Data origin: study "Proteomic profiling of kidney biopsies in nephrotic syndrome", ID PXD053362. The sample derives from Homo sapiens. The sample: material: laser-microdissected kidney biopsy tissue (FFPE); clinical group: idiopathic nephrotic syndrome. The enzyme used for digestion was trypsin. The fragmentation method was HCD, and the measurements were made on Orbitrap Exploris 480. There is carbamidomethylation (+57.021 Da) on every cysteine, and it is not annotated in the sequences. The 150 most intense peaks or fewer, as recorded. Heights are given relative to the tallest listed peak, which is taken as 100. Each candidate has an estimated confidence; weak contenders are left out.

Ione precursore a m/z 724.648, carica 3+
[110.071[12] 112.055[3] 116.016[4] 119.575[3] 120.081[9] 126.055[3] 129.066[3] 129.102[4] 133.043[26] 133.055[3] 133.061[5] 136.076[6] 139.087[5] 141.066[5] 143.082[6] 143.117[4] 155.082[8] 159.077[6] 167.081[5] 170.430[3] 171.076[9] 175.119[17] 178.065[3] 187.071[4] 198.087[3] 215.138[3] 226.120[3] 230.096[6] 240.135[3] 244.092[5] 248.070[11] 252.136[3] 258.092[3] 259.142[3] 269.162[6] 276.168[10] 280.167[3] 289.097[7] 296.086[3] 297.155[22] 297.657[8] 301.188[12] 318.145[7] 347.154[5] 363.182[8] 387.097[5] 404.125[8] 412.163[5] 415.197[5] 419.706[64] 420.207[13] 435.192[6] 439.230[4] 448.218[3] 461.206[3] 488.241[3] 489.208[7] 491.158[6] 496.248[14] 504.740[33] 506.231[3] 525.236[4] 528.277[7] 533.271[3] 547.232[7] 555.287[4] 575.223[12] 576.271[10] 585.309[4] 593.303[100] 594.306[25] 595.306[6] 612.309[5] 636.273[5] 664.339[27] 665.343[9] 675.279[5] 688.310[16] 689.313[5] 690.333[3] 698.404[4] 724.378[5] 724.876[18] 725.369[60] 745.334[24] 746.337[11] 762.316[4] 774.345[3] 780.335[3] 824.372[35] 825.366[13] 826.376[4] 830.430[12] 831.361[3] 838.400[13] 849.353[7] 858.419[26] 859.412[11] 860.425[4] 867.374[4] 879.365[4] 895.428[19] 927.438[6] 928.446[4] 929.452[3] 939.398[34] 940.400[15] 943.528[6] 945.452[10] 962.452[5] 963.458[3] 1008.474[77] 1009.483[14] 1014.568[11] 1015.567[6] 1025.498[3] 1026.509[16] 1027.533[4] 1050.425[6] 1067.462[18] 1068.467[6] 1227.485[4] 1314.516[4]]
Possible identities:
1. CPPGYIGLSCQDCAPGYTR: high, 99%
Elemental formula: C91H138N26O30S3; Calculated monoisotopic mass: 2170.9234 Da; Share of listed intensity explained: 49%; Cleavages seen: 16 of 18; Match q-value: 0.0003; Protein: Basement membrane-specific heparan sulfate proteoglycan core protein (HSPG2, P98160); Location: 1532-1550; Protein's organism: Homo sapiens; Precursor neutral mass: 2170.922 Da; Residues whose order the peaks leave open: C1-P2, P3-G4
Identified fragments: 175.119 y1+, 276.168 y2+, 439.230 y3+, 496.248 y4+, 593.303 y5+, 297.155 y5++, 664.339 y6+, 824.372 y7+, 939.398 y8+, 1067.462 y9+, 1227.485 y10+, 1314.516 y11+, 258.092 b2+, 412.163 b4+, 575.223 b5+, 688.310 b6+, 745.334 b7+, 858.419 b8+, 945.452 b9+, 259.142 y2-NH3+, 576.271 y5-NH3+, 1050.425 y9-NH3+, 927.438 b9-H2O+, 133.043 a1+, 230.096 a2+, 547.232 a5+, 155.082 int PG, 226.120 int APG, 244.092 int QD, 248.070 int SC, 252.136 int PPG, 289.097 int CQ, 318.145 int PGY, 404.125 int CQD, 415.197 int PPGY, 489.208 int LSCQ, 491.158 int SCQD, 528.277 int PPGYI, 136.076 immonium Y, 297.657 y5++ isotope, 594.306 y5+ isotope, 595.306 y5+ 2nd isotope, 665.343 y6+ isotope, 689.313 b6+ isotope, 746.337 b7+ isotope, 928.446 b9-H2O+ isotope, 929.452 b9-H2O+ 2nd isotope, 940.400 y8+ isotope, 1068.467 y9+ isotope